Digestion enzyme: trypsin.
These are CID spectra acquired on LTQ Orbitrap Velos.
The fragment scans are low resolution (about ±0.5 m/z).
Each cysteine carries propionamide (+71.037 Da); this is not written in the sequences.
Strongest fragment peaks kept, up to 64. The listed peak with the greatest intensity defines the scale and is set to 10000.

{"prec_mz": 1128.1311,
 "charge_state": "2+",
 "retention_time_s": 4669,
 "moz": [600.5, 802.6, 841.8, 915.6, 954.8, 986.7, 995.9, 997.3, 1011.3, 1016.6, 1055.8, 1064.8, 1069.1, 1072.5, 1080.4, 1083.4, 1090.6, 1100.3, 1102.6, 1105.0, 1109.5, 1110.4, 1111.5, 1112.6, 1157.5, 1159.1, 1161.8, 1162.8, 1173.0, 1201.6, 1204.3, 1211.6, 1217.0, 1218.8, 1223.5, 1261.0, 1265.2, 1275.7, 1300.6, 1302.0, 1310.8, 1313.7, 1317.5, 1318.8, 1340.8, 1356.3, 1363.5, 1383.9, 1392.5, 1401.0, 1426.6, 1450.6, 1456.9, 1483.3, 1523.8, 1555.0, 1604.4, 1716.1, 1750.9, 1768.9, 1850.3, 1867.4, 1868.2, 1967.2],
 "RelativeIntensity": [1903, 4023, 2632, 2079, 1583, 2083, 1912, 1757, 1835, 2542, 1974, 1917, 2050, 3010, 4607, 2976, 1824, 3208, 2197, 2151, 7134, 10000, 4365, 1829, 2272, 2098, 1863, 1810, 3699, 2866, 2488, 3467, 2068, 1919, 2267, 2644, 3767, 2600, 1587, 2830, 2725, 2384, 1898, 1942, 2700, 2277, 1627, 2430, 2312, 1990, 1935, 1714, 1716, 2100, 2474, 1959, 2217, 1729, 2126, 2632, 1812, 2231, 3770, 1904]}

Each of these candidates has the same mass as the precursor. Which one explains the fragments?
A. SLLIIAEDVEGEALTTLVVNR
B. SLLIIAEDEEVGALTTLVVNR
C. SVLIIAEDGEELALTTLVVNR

SLLIIAEDVEGEALTTLVVNR, choice A. The number of matched b and y ions is 15 for A, 11 for B and 10 for C.

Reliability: 99%
What each peak is: {"y5": 600.5, "y7": 802.6, "y8": 915.6, "b9": 954.8, "y9": 986.7, "y11": 1173.0, "y12": 1302.0, "b13": 1340.8, "y13-17": 1383.9, "y13": 1401.0, "b15": 1555.0, "y16": 1716.1, "b17-18": 1750.9, "b17": 1768.9, "b18": 1868.2, "b19": 1967.2}